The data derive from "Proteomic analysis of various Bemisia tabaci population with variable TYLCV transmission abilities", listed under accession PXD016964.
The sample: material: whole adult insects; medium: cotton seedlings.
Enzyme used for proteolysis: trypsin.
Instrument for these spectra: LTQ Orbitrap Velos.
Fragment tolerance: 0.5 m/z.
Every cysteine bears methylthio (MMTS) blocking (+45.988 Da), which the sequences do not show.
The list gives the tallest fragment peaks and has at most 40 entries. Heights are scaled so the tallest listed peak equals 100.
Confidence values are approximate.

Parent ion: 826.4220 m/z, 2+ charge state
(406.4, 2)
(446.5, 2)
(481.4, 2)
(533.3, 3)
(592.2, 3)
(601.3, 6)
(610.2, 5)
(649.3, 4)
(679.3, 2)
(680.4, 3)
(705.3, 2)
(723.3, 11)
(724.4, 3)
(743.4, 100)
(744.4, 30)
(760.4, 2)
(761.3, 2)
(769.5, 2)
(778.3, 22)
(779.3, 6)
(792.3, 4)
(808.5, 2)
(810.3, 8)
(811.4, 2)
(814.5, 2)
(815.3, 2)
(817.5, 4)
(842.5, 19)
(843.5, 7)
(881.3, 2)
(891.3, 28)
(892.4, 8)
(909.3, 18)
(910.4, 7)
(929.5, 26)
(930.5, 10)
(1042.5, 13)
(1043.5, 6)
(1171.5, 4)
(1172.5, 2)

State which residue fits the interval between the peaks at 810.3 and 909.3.
The gap equals 99.0 and corresponds to valine (V), which has a residue mass of 99.1.

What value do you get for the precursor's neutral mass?
It is 1650.829 Da, since (m/z − 1.00728) × 2 gives that value.

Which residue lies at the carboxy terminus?
The residue is arginine (R).

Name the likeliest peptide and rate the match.
MADYELSVPLSSLAR (99%)

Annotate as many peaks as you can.
533.3 y5+
592.2 b5-H2O+
610.2 b5+
723.3 b6+
724.4 b6+ M+1
743.4 y7+
744.4 y7+ M+1
792.3 b7-H2O+
810.3 b7+
811.4 b7+ M+1
817.5 parent-H2O++
842.5 y8+
843.5 y8+ M+1
891.3 b8-H2O+
892.4 b8-H2O+ M+1
909.3 b8+
910.4 b8+ M+1
929.5 y9+
930.5 y9+ M+1
1042.5 y10+
1043.5 y10+ M+1
1171.5 y11+
1172.5 y11+ M+1

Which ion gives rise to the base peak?
The m/z 743.4 peak is y7+, meaning the last 7 residues (PLSSLAR), charge 1+.

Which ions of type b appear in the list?
b5, b6, b7 and b8.

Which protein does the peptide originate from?
Myosin tail domain-containing protein (BEMITA_LOCUS10627, A0A9P0ADE7), residues 148 to 162.